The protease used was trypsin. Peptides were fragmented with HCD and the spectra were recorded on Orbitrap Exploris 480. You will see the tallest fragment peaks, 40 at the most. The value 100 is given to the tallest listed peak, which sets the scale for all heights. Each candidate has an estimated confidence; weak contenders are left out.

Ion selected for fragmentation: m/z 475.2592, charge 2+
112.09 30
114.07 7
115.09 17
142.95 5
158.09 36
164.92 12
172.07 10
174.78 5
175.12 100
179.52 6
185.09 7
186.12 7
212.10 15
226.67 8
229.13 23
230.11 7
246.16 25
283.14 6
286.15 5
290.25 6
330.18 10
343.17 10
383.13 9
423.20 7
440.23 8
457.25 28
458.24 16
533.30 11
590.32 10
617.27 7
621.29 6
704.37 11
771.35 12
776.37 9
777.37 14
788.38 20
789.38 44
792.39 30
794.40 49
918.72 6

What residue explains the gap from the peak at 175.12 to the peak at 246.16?
gap=71.04; residue=alanine (A); residue mass=71.04

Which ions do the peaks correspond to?
175.12,y1
158.09,y1-NH3
112.09,Imm-R-NH3
246.16,y2
229.13,y2-NH3
533.30,b4
704.37,b6
172.07,int GGG
343.17,y3-NH3
590.32,b5

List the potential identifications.
[TMTpro]-GGGGGNAR (high)

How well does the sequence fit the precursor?
Against the calculated m/z of 475.2604, the error is -2.5 ppm.